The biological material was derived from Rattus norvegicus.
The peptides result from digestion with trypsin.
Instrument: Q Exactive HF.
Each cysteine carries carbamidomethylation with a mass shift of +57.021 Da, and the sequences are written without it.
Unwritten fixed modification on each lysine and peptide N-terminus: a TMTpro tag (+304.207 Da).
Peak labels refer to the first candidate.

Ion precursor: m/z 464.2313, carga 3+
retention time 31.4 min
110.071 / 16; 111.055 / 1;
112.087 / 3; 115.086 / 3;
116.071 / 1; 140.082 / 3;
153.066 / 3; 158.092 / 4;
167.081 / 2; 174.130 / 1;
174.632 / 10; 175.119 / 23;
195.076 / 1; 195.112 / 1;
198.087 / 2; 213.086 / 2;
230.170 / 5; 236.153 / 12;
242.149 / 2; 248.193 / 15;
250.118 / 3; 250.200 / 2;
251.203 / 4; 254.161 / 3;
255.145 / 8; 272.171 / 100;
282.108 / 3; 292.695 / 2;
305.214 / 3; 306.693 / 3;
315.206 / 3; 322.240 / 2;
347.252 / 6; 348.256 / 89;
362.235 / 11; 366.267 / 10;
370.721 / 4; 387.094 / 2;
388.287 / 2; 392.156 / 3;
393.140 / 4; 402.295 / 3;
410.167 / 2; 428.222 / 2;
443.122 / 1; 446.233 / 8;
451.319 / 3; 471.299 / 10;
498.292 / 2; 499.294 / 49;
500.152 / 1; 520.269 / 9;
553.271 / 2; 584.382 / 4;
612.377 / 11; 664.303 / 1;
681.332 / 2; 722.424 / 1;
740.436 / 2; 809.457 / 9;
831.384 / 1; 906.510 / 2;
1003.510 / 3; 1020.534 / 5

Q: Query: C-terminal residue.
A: The residue is arginine (R).

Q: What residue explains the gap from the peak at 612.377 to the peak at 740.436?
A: They sit 128.059 apart, and that matches glutamine (Q) (residue mass 128.059).

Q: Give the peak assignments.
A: 175.119: y(1)+, 272.171: y(2)+, 362.235: b(1)+, 499.294: b(2)+, 612.377: b(3)+, 306.693: b(3)++, 740.436: b(4)+, 370.721: b(4)++, 158.092: y(1)-NH3+, 254.161: y(2)-H2O+, 255.145: y(2)-NH3+, 553.271: y(5)-H3PO4+, 681.332: y(6)-H3PO4+, 722.424: b(4)-H2O+, 809.457: b(5)-H3PO4+, 906.510: b(6)-H3PO4+, 471.299: a(2)+, 584.382: a(3)+, 213.086: PD internal, 242.149: LQ internal, 110.071: imm H, 112.087: imm R-NH3, 305.214: cleaved tag

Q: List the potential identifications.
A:
* GHLQS[+79.9663]PDPR (very high)

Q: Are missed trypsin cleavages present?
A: Count: 0.

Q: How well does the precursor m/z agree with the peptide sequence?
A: Using the theoretical m/z of 464.2315, one obtains an error of -0.4 ppm.

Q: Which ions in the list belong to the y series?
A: y1 and y2.

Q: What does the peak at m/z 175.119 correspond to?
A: m/z 175.119 is identified as y(1)+, representing the last residue (R), charge 1+.